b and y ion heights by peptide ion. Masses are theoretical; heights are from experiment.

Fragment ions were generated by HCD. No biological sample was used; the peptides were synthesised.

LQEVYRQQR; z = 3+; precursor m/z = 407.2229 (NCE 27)
175.119 / 40 y1
242.150 / 60 b2
375.704 / 40 y5++
425.238 / 130 y6++
431.236 / 20 y3
489.759 / 999 y7++
553.789 / 899 y8++

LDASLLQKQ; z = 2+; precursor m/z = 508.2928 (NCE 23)
147.076 / 410 y1
229.118 / 939 b2
275.171 / 450 y2
300.155 / 340 b3
315.203 / 20 y5++
387.187 / 260 b4
394.237 / 160 y7++
403.230 / 340 y3
435.258 / 40 b8++
451.751 / 50 y8++
500.271 / 380 b5
516.314 / 719 y4
613.356 / 130 b6
629.398 / 390 y5
716.430 / 569 y6
741.414 / 160 b7
787.467 / 999 y7
869.509 / 170 b8
902.494 / 529 y8

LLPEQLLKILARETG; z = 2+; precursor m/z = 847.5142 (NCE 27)
533.268 / 57 y5
581.329 / 29 b5
621.382 / 29 y11++
646.352 / 57 y6
734.430 / 999 y13++
759.436 / 86 y7
790.972 / 29 y14++
887.531 / 57 y8
1000.615 / 57 y9
1113.699 / 29 y10
1467.853 / 86 y13

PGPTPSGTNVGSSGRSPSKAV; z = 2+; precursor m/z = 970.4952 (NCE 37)
155.081 / 649 b2
252.134 / 190 b3
317.218 / 70 y3
353.182 / 260 b4
501.303 / 80 y5
588.335 / 40 y6
794.408 / 549 y17++
801.458 / 90 y8
809.379 / 60 b9
876.437 / 130 b19++
888.490 / 150 y9
893.458 / 60 y19++
908.447 / 70 b10
911.956 / 60 b20++
921.969 / 120 y20++
975.522 / 150 y10
1032.543 / 819 y11
1131.612 / 240 y12
1245.655 / 220 y13
1346.702 / 140 y14
1403.724 / 270 y15
1490.756 / 180 y16
1587.808 / 999 y17
1688.856 / 60 y18

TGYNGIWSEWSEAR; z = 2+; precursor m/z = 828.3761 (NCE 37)
159.076 / 70 b2
175.119 / 200 y1
246.156 / 300 y2
322.140 / 70 b3
375.199 / 70 y3
436.183 / 30 b4
462.231 / 150 y4
493.204 / 80 b5
606.288 / 20 b6
648.310 / 310 y5
777.353 / 140 y6
864.385 / 529 y7
1050.464 / 999 y8
1163.548 / 110 y9
1220.569 / 250 y10
1334.612 / 130 y11

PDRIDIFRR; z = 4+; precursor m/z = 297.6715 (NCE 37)
166.114 / 30 y2++
175.119 / 999 y1
213.087 / 90 b2
239.648 / 130 y3++
296.190 / 799 y4++
299.153 / 40 b5++
325.866 / 60 y7+++
331.220 / 30 y2
353.703 / 200 y5++
364.209 / 50 y8+++
369.188 / 40 b3
410.245 / 210 y6++
478.288 / 70 y3
597.299 / 20 b5

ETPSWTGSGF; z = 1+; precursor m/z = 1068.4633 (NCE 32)
166.086 / 250 y1
223.108 / 420 y2
231.098 / 300 b2
310.140 / 529 y3
367.161 / 260 y4
415.182 / 160 b4
468.209 / 639 y5
601.262 / 160 b5
654.288 / 380 y6
702.309 / 90 b6
741.320 / 190 y7
759.331 / 30 b7
838.373 / 999 y8
903.384 / 30 b9
939.421 / 30 y9

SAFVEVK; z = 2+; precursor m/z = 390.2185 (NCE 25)
147.113 / 40 y1
159.076 / 330 b2
246.181 / 140 y2
306.145 / 50 b3
311.184 / 160 y5++
346.703 / 20 y6++
375.224 / 110 y3
474.292 / 260 y4
621.361 / 999 y5
692.398 / 90 y6